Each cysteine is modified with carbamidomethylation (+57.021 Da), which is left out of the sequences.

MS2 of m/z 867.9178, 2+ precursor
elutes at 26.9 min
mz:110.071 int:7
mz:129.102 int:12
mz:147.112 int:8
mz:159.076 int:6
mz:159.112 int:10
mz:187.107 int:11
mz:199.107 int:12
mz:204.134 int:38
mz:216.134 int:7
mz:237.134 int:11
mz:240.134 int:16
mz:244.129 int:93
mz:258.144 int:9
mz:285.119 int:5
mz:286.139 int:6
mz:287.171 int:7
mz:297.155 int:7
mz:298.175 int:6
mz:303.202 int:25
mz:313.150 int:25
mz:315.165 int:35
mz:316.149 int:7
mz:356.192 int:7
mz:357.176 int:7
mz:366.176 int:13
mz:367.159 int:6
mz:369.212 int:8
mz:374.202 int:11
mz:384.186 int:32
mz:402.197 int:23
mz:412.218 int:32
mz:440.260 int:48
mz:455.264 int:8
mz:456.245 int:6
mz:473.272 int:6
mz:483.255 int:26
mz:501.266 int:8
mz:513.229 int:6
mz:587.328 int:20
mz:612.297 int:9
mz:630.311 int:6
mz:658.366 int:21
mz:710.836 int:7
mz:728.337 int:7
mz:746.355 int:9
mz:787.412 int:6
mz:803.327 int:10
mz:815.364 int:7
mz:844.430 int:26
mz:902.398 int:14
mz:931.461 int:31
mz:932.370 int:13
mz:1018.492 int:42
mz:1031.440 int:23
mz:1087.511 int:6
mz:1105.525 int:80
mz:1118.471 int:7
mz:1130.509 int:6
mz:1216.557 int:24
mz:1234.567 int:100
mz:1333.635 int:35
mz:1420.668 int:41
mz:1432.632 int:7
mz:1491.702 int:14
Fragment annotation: {"110.071": "immonium H", "129.102": "y1-H2O", "147.112": "y1", "159.076": "int(AS)", "187.107": "y2-NH3", "204.134": "y2", "216.134": "a3", "237.134": "int(HV)", "240.134": "int(VAS-H2O)", "244.129": "b3", "258.144": "int(VAS)", "287.171": "a4", "297.155": "b4-H2O", "303.202": "y3", "315.165": "b4", "316.149": "int(SVE)", "374.202": "a5", "384.186": "b5-H2O", "402.197": "b5", "440.260": "y4", "473.272": "a6", "483.255": "b6-H2O", "501.266": "b6", "587.328": "y5", "612.297": "b7-H2O", "630.311": "b7", "658.366": "y6", "710.836": "y14++", "746.355": "y15++", "787.412": "y7", "844.430": "y8", "931.461": "y9", "1018.492": "y10", "1087.511": "y11-H2O", "1105.525": "y11", "1216.557": "y12-H2O", "1234.567": "y12", "1333.635": "y13", "1420.668": "y14", "1432.632": "b15", "1491.702": "y15"}
ID: SGVASVESSSGEAFHVGK
Reliability: 99%
Modifications: none | Precursor mass error: -0.6 ppm | Matched intensity: 79% | Cleavages seen: 15 of 17 | Source protein: Alpha-2-HS-glycoprotein (AHSG, P12763) | Protein positions: 316-333 | Measured neutral mass: 1733.821 Da | Residues the ladder does not order: S1-V3

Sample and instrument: Organisms in this study: Homo sapiens and Mycobacterium tuberculosis H37Rv. EBC lyophilised; 35 µg protein in 5% SDS, TCEP/chloroacetamide, S-Trap trypsin digestion; nanoLC C18 50 cm, 60 min gradient, Q Exactive HF-X DDA top12 HCD; Mascot search against human and M. tuberculosis H37Rv. Recorded for this sample: material: exhaled breath condensate; extract: total protein, trypsin digest. The digestion used trypsin. Data acquired on Q Exactive HF-X.